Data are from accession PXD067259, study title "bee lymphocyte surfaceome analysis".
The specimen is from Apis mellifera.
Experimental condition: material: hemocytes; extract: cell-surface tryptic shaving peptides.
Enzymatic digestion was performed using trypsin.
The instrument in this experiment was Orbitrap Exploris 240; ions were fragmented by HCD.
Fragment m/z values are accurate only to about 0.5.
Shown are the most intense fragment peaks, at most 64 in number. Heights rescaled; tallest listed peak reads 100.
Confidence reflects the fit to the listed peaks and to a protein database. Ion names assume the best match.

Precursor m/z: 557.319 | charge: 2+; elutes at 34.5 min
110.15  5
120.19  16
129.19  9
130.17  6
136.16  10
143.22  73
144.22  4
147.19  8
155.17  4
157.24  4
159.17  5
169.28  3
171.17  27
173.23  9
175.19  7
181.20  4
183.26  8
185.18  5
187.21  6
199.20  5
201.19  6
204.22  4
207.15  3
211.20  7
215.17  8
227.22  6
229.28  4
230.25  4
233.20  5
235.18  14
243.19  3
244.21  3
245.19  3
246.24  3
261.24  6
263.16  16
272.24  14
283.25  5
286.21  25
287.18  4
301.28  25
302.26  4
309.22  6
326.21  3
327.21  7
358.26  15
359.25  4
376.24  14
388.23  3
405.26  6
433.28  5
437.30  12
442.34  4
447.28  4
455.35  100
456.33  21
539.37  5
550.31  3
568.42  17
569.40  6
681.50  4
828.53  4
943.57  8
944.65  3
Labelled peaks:
- 147.19: y1 +K
- 204.22: y2 +G
- 301.28: y3 +P
- 358.26: y4 +G
- 455.35: y5 +P
- 568.42: y6 +I
- 681.50: y7 +I
- 828.53: y8 +F
- 943.57: y9 +D
- 171.17: b2 +AV
- 286.21: b3 +D
- 433.28: b4 +F
- 129.19: y1-H2O
- 187.21: y2-NH3
- 283.25: y3-H2O
- 437.30: y5-H2O
- 143.22: a2
- 405.26: a4
- 120.19: immonium F
- 359.25: y4 isotope
- 456.33: y5 isotope
- 569.40: y6 isotope
- 944.65: y9 isotope
Hits:
#1 AVDFIIPGPGK, probability 99%
Modified residues: none | Elemental formula: C53H84N12O14 | Monoisotopic mass: 1112.6230 Da | Bonds covered: 9 of 10 | Source protein: Isocitrate dehydrogenase [NADP] (LOC551276, A0A7M7R7E3) | Location: 199-209 | Order taken from the database: A1-V2